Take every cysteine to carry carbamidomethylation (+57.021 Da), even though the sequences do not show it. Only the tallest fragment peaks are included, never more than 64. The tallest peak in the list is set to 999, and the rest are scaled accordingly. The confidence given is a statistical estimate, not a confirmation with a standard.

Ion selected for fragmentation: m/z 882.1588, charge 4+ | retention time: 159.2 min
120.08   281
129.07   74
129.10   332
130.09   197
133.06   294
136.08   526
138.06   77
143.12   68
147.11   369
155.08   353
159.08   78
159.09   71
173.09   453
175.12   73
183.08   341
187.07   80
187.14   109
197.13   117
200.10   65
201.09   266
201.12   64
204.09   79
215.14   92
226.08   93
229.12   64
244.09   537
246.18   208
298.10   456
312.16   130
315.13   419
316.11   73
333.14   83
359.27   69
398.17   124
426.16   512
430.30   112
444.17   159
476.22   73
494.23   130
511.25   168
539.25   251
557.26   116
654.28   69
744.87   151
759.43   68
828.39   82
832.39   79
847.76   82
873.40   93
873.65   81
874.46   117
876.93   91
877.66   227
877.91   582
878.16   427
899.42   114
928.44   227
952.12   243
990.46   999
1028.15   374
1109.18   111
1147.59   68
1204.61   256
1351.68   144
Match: EADQIDASSGAHEAYLDYTHFGSSVDEAEALVK (prob. 99%)
Modified residues: none | Formula: C152H225N39O58 | Precursor error: +5.8 ppm | Explained intensity: 80% | Bonds covered: 18 of 32 | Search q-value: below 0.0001 | Measured neutral mass: 3524.606 Da | Order not fixed by the main ion series: E1-A2, S9-D17, Y18-T19, S23-V25, E27-E29
Annotation: y28+++ 990.46, precursor-NH3++++ 877.91, internal DQ 244.09, imm. Y 136.08, b4-H2O 426.16, b3-H2O 298.10, a2 173.09, precursor-NH3++++ 13C 878.16, internal ADQ 315.13, y29+++ 1028.15, y1 147.11, b2-H2O 183.08, y1-H2O 129.10, imm. F 120.08, b2 201.09, y12 1204.61, b5-H2O 539.25, y27+++ 952.12, y26+++ 928.44, precursor-H2O++++ 877.66, y2 246.18, y1-NH3 130.09, b4 444.17, y14++ 744.87, y13 1351.68, y8 874.46, b5 557.26, y25+++ 899.42, y4 430.30, y31+++ 1109.18, y16++ 876.93, internal AD 187.07, internal AS 159.08, internal GA 129.07, b3 316.11, b6-H2O 654.28, y3 359.27, y7 759.43, y11 1147.59, internal ID 229.12, internal ID-CO 201.12

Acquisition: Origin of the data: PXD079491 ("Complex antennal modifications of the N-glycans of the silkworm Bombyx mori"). This one is from Bombyx mori. Recorded for this sample: extract: HILIC glycopeptide enrichment, trypsin in-solution digest. Protein cleavage by trypsin. Measured on Q Exactive HF (HCD).